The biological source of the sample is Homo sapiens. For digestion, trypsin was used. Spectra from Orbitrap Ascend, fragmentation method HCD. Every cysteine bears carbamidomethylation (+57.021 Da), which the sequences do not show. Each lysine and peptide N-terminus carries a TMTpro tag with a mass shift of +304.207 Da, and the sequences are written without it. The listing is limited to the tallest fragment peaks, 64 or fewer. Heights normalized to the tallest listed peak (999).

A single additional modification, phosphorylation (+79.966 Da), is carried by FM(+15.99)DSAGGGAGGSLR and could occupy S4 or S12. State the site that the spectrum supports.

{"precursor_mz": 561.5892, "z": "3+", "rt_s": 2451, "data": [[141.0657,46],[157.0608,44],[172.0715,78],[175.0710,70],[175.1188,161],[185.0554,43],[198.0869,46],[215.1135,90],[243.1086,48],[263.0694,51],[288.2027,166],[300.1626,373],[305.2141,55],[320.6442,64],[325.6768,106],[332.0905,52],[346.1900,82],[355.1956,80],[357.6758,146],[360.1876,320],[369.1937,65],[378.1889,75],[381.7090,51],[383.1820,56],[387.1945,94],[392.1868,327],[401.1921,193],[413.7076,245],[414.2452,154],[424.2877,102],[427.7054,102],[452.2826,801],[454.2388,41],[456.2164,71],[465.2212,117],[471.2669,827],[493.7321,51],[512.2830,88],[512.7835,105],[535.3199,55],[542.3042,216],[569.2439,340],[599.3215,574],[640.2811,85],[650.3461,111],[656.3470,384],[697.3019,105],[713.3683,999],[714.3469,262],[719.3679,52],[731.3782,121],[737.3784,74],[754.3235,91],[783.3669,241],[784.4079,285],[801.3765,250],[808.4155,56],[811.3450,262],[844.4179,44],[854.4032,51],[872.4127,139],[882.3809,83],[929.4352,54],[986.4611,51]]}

Evidence: y5 at 569.2439, b4 at 801.3765 and y9 at 811.3450. Fits S12. Does not fit S4. The site is S12: FM(+15.99)DSAGGGAGGS(+79.97)LR.

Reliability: 0.99
Fragment ions: 172.0715 [int(GGG)] | 175.1188 [y1] | 243.1086 [int(AGGG)] | 263.0694 [int(M(+15.99)D)] | 288.2027 [y2] | 300.1626 [y7-H3PO4 2+] | 305.2141 [cleaved tag] | 320.6442 [y6 2+] | 414.2452 [y4-H3PO4] | 424.2877 [a1] | 452.2826 [b1] | 471.2669 [y5-H3PO4] | 493.7321 [y12-H3PO4 2+] | 535.3199 [b2-CH4SO] | 542.3042 [y6-H3PO4] | 569.2439 [y5] | 599.3215 [b2] | 640.2811 [y6] | 650.3461 [b3-CH4SO] | 656.3470 [y8-H3PO4] | 697.3019 [y7] | 713.3683 [y9-H3PO4] | 714.3469 [b3] | 737.3784 [b4-CH4SO] | 754.3235 [y8] | 783.3669 [b4-H2O] | 784.4079 [y10-H3PO4] | 801.3765 [b4] | 808.4155 [b5-CH4SO] | 811.3450 [y9] | 844.4179 [a5] | 854.4032 [b5-H2O] | 872.4127 [b5] | 882.3809 [y10] | 929.4352 [b6] | 986.4611 [b7]